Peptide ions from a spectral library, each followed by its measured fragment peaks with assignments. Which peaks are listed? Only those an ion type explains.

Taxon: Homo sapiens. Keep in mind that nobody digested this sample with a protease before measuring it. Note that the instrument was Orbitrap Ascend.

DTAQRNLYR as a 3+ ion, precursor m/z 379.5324
136.076	181	imm. Y
158.093	18	y1-NH3
175.119	110	y1
189.087	124	a2
199.072	47	b2-H2O
217.082	29	b2
338.184	67	y2
356.204	18	internal AQR
361.209	34	y5++
399.208	15	internal QRN
451.271	24	y3
502.773	18	y8-NH3++
565.311	60	y4
704.386	48	y5-NH3
832.443	99	y6-NH3
849.470	274	y6
903.482	74	y7-NH3
920.506	999	y7
1021.554	110	y8
Confidence in the match: confident, 99%

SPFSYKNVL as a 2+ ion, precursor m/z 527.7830
120.081	994	imm. F
132.102	200	y1
136.076	260	imm. Y
157.097	868	a2
185.092	404	b2
207.113	91	internal FS-CO
217.134	171	internal PF-CO
231.171	160	y2
235.109	79	internal FS
245.129	103	internal PF
292.166	154	internal YK
314.150	148	b3-H2O
332.162	219	b3
462.233	135	b8++
473.310	182	y4
505.276	101	internal YKNV
518.780	119	p-H2O++
564.244	99	b5-H2O
636.372	188	y5
710.351	353	b6
723.404	702	y6
806.383	207	b7-H2O
824.393	437	b7
870.473	999	y7
895.469	808	a8
923.465	717	b8
949.518	340	y8-H2O
967.524	815	y8
Confidence in the match: confident, 99%

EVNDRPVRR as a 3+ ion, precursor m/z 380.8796
112.087	32	imm. R-NH3
175.119	379	y1
201.124	415	a2
211.108	40	b2-H2O
313.209	46	y2-H2O
325.152	35	b3-H2O
386.179	43	internal NDR
447.755	128	y7-H2O++
497.290	36	y8-H2O++
509.332	48	y4-H2O
510.315	181	y4-NH3
527.341	359	y4
596.279	61	b5-H2O
666.416	291	y5-NH3
683.442	999	y5
781.444	194	y6-NH3
798.469	79	y6
895.487	904	y7-NH3
912.512	649	y7
948.500	46	b8-H2O
966.512	222	b8
994.558	165	y8-NH3
1011.581	429	y8
1140.622	362	p
Confidence in the match: confident, 99%